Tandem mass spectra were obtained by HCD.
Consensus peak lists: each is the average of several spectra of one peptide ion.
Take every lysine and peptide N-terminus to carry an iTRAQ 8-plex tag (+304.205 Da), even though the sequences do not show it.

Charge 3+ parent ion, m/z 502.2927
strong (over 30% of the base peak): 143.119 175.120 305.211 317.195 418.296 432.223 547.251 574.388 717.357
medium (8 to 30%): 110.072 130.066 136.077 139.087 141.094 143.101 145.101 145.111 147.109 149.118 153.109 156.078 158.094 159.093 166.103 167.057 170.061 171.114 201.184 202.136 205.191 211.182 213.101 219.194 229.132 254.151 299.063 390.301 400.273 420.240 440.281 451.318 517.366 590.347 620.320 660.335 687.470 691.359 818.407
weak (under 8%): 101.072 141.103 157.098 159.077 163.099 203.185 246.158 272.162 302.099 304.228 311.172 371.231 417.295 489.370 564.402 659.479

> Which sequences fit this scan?
* LVGLTGIDDAAR, 0.99

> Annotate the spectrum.
143.119 int. GL-CO, 157.098 int. VG, 158.094 y1-NH3, 159.077 int. TG, 171.114 int. GL, 175.120 y1, 229.132 y2-NH3, 246.158 y2, 254.151 int. GLT-H2O, 272.162 int. GLT, 302.099 int. DDA, 305.211 cleaved tag, 311.172 y9³⁺, 317.195 y3, 371.231 int. VGLT, 390.301 a1, 418.296 b1, 432.223 y4, 489.370 a2, 517.366 b2, 547.251 y5, 574.388 b3, 659.479 a4, 660.335 y6, 687.470 b4, 717.357 y7, 818.407 y8